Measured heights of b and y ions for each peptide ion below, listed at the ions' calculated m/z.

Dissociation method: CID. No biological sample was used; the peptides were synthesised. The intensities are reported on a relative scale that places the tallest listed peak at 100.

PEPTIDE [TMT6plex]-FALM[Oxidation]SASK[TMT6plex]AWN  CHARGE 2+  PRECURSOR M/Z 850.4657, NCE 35
377.239 17 b1
448.276 25 b2
561.360 33 b3
570.289 2 y8 2+
626.831 2 y9 2+
655.881 75 b8 2+
662.350 4 y10 2+
691.399 65 b9 2+
708.395 12 b4
747.435 12 y4
784.439 100 b10 2+
795.427 10 b5
834.467 15 y5
866.464 6 b6
905.504 10 y6
953.496 6 b7
992.536 19 y7
1139.572 8 y8
1252.656 6 y9
1310.754 4 b8
1323.693 8 y10
1381.791 2 b9

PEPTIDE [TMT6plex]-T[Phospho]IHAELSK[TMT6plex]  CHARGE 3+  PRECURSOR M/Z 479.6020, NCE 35
288.700 1 y3 2+
331.167 54 b3 2+
353.221 3 y4 2+
366.686 19 b4 2+
376.276 17 y1
388.739 1 y5 2+
411.184 10 b1
431.207 100 b5 2+
457.269 8 y6 2+
463.308 59 y2
487.749 11 b6 2+
513.811 13 y7 2+
524.268 3 b2
531.265 4 b7 2+
576.392 44 y3
661.327 10 b3
705.434 21 y4
732.364 1 b4
776.472 18 y5
861.407 1 b5

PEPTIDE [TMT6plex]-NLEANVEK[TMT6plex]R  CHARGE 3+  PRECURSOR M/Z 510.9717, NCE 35
175.119 10 y1
266.692 71 y2 2+
331.213 2 y3 2+
344.213 10 b1
380.748 7 y4 2+
437.769 3 y5 2+
457.297 14 b2
473.288 100 y6 2+
532.377 6 y2
537.809 7 y7 2+
586.340 54 b3
594.351 15 y8 2+
657.377 13 b4
661.419 3 y3
678.898 45 b8 2+
771.420 21 b5
870.488 5 b6
874.531 1 y5
945.568 2 y6
999.531 20 b7

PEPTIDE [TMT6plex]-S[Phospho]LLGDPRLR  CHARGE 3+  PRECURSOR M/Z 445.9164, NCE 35
175.119 2 y1
271.182 100 y4 2+
288.203 2 y2
413.748 16 y7 2+
795.385 38 b5

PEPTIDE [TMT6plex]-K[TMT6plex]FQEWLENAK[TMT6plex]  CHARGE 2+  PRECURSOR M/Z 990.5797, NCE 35
376.276 47 y1
447.313 22 y2
559.806 19 y7 2+
561.356 85 y3
587.428 86 b1
589.342 11 b5 2+
623.835 3 y8 2+
645.884 7 b6 2+
690.398 50 y4
710.405 26 b7 2+
734.497 35 b2
767.427 31 b8 2+
802.945 17 b9 2+
803.482 62 y5
862.555 75 b3
991.598 3 b4
1118.604 33 y7
1177.677 38 b5
1246.663 32 y8
1290.761 57 b6
1393.731 83 y9
1419.804 100 b7
1533.847 35 b8
1604.884 57 b9

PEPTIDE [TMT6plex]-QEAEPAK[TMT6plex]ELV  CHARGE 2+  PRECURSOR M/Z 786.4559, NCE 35
358.229 15 b1
487.271 32 b2
543.324 3 y8 2+
558.308 17 b3
606.853 24 b7 2+
607.845 9 y9 2+
671.374 94 b8 2+
687.351 86 b4
717.471 8 y4
727.916 100 b9 2+
855.441 7 b6
885.561 81 y6
1014.603 13 y7
1085.640 28 y8
1214.683 17 y9

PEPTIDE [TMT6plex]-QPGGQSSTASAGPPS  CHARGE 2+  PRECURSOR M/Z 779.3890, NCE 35
300.155 50 y3
357.177 42 y4
358.229 27 b1
428.214 9 y5
512.303 2 b3
515.246 18 y6
569.324 1 b4
586.283 5 y7
687.331 5 y8
697.383 6 b5
861.395 5 y10
871.447 5 b7
972.495 6 b8
1043.532 28 b9
1046.475 1 y12
1130.564 23 b10
1200.549 33 y14
1201.601 100 b11
1258.623 90 b12

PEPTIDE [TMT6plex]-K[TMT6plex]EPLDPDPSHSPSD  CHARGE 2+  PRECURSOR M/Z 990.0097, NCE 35
542.221 2 y5
587.428 4 b1
627.361 7 b7 2+
716.471 9 b2
726.305 32 y7
787.933 8 b10 2+
813.523 1 b3
831.449 15 b11 2+
841.332 1 y8
879.975 1 b12 2+
923.491 6 b13 2+
926.608 7 b4
938.385 46 y9
1041.635 100 b5
1053.412 1 y10
1253.714 45 b7
1263.549 3 y12
1437.799 1 b9

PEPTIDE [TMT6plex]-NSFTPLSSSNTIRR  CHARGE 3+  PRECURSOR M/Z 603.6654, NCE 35
175.119 9 y1
273.180 3 y4 2+
330.201 3 y5 2+
331.220 12 y2
344.213 10 b1
373.717 4 y6 2+
417.233 6 y7 2+
431.245 16 b2
444.304 4 y3
460.749 7 y8 2+
517.291 3 y9 2+
545.352 6 y4
565.817 22 y10 2+
578.314 31 b3
616.341 4 y11 2+
659.395 9 y5
679.361 100 b4
689.875 13 y12 2+
733.392 28 y13 2+
746.427 10 y6
817.939 85 b13 2+
833.459 6 y7
889.498 15 b6
920.491 6 y8
976.530 6 b7
1063.562 1 b8
1130.628 1 y10
1478.769 3 b12

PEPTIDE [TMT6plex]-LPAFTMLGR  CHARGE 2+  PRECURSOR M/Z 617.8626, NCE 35
343.254 33 b1
446.739 1 y8 2+
476.265 1 y4
511.344 2 b3
577.313 3 y5
658.413 3 b4
724.381 3 y6
759.460 6 b5
795.418 2 y7
890.501 7 b6
892.471 100 y8
1003.585 4 b7
1060.606 4 b8

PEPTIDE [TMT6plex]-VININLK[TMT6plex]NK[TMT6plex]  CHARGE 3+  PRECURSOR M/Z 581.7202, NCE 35
188.642 4 y1 2+
329.239 39 b1
376.276 22 y1
424.292 23 y3 2+
442.323 22 b2
480.834 28 y4 2+
490.319 34 y2
537.855 23 y5 2+
556.366 26 b3
594.397 21 y6 2+
627.421 26 b7 2+
651.419 41 y7 2+
669.450 18 b4
684.442 43 b8 2+
707.961 100 y8 2+
783.493 18 b5
847.577 13 y3
896.577 9 b6
960.661 4 y4
1074.703 8 y5
1187.788 1 y6
1414.915 1 y8